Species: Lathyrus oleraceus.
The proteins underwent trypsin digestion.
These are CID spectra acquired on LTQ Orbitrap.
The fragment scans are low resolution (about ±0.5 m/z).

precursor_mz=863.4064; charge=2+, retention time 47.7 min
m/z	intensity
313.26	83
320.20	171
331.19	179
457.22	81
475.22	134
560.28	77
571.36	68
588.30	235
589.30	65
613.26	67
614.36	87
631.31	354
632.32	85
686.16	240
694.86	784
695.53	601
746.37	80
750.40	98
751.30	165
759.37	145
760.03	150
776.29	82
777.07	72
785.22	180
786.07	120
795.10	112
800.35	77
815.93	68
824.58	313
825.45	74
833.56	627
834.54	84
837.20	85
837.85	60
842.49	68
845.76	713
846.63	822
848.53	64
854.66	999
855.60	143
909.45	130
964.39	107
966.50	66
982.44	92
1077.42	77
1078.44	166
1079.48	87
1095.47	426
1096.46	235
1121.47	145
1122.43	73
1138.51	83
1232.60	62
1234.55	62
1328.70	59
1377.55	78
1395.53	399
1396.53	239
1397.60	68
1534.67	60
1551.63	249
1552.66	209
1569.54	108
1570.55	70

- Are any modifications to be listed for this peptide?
  No modifications to list.

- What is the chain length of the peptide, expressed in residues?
  Length: 15 residues.

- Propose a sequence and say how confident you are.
  HAEHISAYGEGNERR
Confidence: 0.99
Close rivals: none found

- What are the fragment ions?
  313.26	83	y2-H2O
320.20	171	b3-H2O
331.19	179	y2
457.22	81	b4-H2O
475.22	134	b4
560.28	77	a5
571.36	68	n/a
588.30	235	b5
589.30	65	b5 isotope
613.26	67	y5-H2O
614.36	87	y5-NH3
631.31	354	y5
632.32	85	y5 isotope
686.16	240	n/a
694.86	784	y12++
695.53	601	n/a
746.37	80	b7
750.40	98	y13-H2O++
751.30	165	n/a
759.37	145	y13++
760.03	150	n/a
776.29	82	b14++
777.07	72	n/a
785.22	180	n/a
786.07	120	n/a
795.10	112	y14++
800.35	77	y7-NH3
815.93	68	n/a
824.58	313	n/a
825.45	74	n/a
833.56	627	n/a
834.54	84	n/a
837.20	85	n/a
837.85	60	n/a
842.49	68	n/a
845.76	713	n/a
846.63	822	n/a
848.53	64	n/a
854.66	999	prec-H2O++
855.60	143	n/a
909.45	130	b8
964.39	107	n/a
966.50	66	b9
982.44	92	n/a
1077.42	77	b10-H2O
1078.44	166	n/a
1079.48	87	n/a
1095.47	426	b10
1096.46	235	b10 isotope
1121.47	145	y10-NH3
1122.43	73	y10-NH3 isotope
1138.51	83	y10
1232.60	62	n/a
1234.55	62	y11-NH3
1328.70	59	n/a
1377.55	78	b13-H2O
1395.53	399	b13
1396.53	239	b13 isotope
1397.60	68	n/a
1534.67	60	b14-NH3
1551.63	249	b14
1552.66	209	b14 isotope
1569.54	108	n/a
1570.55	70	n/a

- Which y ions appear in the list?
  y2, y5, y10, y12, y13 and y14.

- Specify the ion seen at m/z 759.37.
  The ion y13++ gives the peak at m/z 759.37; it corresponds to the last 13 residues (EHISAYGEGNERR), charge 2+.

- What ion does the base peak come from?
  The m/z 854.66 peak is prec-H2O++, meaning the whole peptide after loss of water.